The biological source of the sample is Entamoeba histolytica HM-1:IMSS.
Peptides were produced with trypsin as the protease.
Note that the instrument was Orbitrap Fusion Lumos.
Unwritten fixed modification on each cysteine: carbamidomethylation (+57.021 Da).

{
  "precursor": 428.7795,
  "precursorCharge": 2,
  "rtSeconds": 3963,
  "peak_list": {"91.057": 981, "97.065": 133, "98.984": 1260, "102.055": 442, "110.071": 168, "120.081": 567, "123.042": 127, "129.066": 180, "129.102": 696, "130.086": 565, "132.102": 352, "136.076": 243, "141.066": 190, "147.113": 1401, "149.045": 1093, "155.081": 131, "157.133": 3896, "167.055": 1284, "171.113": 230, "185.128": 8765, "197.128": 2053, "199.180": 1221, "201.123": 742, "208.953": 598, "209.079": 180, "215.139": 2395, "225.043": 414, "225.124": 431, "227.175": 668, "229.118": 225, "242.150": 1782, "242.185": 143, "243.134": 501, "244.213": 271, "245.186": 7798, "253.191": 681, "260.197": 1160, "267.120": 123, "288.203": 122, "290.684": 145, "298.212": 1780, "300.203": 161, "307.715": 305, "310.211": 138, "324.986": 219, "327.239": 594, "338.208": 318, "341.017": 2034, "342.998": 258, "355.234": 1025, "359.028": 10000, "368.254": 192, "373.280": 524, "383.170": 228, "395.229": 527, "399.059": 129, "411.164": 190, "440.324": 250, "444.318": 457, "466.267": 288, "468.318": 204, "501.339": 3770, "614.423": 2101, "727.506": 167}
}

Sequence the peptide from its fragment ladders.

The precursor sits at m/z 428.7795 with charge 2+, so the neutral mass is 855.544 Da.

y series, read from the C-terminus, starting from water plus a proton (19.018):
y1 147.113: +128.095 = K
y2 260.197: +113.084 = L/I
y3 373.280: +113.083 = L/I
y4 444.318: +71.038 = A
y5 501.339: +57.021 = G
y6 614.423: +113.084 = L/I
y7 727.506: +113.083 = L/I
How far from the last y ion to MH+? 129.05 = E

The match is ELLGALIK (calculated mass 855.543 Da). The steps do not tell L from I, so the letters chosen there are not shown by the ladders.

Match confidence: confident
Peak annotations: 102.06 a1, 129.10 y1-H2O, 130.09 y1-NH3, 147.11 y1, 215.14 a2, 225.12 b2-H2O, 242.15 int LGA, 242.19 y2-H2O, 243.13 b2, 260.20 y2, 298.21 int ALI, 307.72 y6++, 338.21 b3-H2O, 355.23 int LLGA, 373.28 y3, 395.23 b4-H2O, 444.32 y4, 466.27 b5-H2O, 501.34 y5, 614.42 y6, 727.51 y7